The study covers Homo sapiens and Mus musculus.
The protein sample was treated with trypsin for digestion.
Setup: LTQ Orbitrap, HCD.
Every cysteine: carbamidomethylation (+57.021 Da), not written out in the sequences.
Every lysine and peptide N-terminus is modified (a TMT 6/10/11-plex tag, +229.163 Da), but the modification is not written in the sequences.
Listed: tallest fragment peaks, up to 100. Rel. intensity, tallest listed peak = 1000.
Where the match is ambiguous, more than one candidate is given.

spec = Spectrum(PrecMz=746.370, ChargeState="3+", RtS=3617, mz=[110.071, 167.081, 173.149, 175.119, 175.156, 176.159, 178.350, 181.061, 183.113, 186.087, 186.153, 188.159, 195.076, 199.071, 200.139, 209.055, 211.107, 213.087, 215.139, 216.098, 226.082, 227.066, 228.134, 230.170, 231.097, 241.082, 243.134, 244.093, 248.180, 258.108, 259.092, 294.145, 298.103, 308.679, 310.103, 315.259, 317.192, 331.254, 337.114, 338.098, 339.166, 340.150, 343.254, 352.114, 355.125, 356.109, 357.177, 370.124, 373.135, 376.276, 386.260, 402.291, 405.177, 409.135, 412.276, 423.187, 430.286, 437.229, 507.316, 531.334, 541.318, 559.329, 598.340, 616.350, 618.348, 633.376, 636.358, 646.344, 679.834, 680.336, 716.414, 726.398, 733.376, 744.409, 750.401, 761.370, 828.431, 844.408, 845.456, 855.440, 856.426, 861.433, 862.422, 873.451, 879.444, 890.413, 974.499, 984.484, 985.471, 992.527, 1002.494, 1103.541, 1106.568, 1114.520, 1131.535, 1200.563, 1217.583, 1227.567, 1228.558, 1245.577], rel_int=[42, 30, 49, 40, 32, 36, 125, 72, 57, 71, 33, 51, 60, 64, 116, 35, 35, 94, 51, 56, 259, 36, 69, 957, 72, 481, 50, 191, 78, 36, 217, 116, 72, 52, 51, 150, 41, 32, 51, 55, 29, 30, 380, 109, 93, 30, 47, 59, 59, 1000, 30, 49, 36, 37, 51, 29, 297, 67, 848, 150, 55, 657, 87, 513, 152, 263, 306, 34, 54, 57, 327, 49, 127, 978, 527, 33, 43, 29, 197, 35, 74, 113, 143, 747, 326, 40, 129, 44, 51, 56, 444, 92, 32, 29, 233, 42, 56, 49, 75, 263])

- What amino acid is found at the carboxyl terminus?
  K (lysine).

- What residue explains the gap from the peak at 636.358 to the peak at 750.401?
  The peaks are 114.043 apart, matching asparagine (N) with residue mass 114.043.

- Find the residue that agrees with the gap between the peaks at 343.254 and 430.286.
  The difference is 87.032, which corresponds to serine (S), residue mass 87.032.

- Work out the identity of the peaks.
  376.28 = y1 +K | 507.32 = y2 +M | 636.36 = y3 +E | 750.40 = y4 +N | 879.44 = y5 +E | 992.53 = y6 +L | 1106.57 = y7 +N | 343.25 = b1 +L | 430.29 = b2 +S | 559.33 = b3 +E | 616.35 = b4 +G | 744.41 = b5 +Q | 873.45 = b6 +E | 1002.49 = b7 +E | 1131.54 = b8 +E | 1245.58 = b9 +N | 618.35 = y3-H2O | 733.38 = y4-NH3 | 861.43 = y5-H2O | 862.42 = y5-NH3 | 412.28 = b2-H2O | 541.32 = b3-H2O | 598.34 = b4-H2O | 726.40 = b5-H2O | 855.44 = b6-H2O | 856.43 = b6-NH3 | 984.48 = b7-H2O | 985.47 = b7-NH3 | 1114.52 = b8-NH3 | 1227.57 = b9-H2O | 1228.56 = b9-NH3 | 315.26 = a1 | 402.29 = a2 | 531.33 = a3 | 716.41 = a5 | 845.46 = a6 | 974.50 = a7 | 1103.54 = a8 | 1217.58 = a9 | 186.09 = GQ internal | 200.14 = NL-CO internal | 215.14 = LE-CO internal | 216.10 = EN-CO internal | 226.08 = EN-H2O internal | 228.13 = NL internal | 231.10 = EE-CO internal | 241.08 = EE-H2O internal | 243.13 = LE internal | 244.09 = EN internal | 258.11 = QE internal | 259.09 = EE internal | 339.17 = ENL-H2O internal | 355.13 = EEN-H2O internal | 357.18 = ENL internal | 373.14 = EEN internal | 230.17 = tag ion

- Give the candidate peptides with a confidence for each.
  LSEGQEEENLENEMK [99%]